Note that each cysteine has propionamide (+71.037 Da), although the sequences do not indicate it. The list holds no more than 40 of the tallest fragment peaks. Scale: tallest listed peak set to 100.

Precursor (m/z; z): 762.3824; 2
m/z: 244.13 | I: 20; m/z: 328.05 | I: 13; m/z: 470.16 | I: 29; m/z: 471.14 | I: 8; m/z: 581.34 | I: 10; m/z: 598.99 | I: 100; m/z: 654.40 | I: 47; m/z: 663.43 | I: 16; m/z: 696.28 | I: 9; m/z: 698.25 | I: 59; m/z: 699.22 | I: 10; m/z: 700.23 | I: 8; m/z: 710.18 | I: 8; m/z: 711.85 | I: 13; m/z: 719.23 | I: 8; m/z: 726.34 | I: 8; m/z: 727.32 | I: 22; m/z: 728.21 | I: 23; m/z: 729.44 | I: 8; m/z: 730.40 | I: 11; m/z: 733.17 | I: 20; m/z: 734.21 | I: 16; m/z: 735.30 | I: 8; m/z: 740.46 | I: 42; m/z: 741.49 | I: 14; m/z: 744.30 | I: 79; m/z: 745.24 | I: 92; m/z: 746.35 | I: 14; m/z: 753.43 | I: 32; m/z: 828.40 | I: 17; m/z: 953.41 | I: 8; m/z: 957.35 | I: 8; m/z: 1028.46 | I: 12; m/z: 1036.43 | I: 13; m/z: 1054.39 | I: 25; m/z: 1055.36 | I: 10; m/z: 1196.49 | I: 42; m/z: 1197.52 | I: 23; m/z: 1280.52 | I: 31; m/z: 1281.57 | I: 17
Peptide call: TPEPAAETKEPEPK
Estimated probability: 99%
Other candidates: n/a
Calculated monoisotopic mass: 1522.7515 Da | Precursor error: -0.8 ppm | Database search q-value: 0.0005 | From protein: Msx2-interacting protein (Spen, Q62504) | Residues: 1634-1647
Explained peaks: 244.13 = y2, 470.16 = y4, 727.32 = y6, 828.40 = y7, 957.35 = y8, 1028.46 = y9, 1196.49 = y11, 598.99 = y11++, 663.43 = y12++, 711.85 = y13++, 328.05 = b3, 696.28 = b7, 1054.39 = b10, 1280.52 = b12, 710.18 = y6-NH3, 654.40 = y12-H2O++, 1036.43 = b10-H2O, 753.43 = prec-H2O++, 471.14 = y4 13C, 1055.36 = b10 13C, 1197.52 = y11 13C, 1281.57 = b12 13C

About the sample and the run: Origin (species): Mus musculus. Conditions of this sample: strain: male embryonic stem cells, Xist-TetOP; material: differentiating embryonic stem cells; treatment: doxycycline (Xist induction); dose: 1.5 µg/ml; time: day 3 of differentiation; medium: LIF withdrawal differentiation medium (DMEM, 10% FBS); extract: Xist ChIRP pull-down, SDS-PAGE separated. Proteolysis: trypsin. Which instrument? LTQ Orbitrap Velos. Fragment m/z values are accurate only to about 0.5.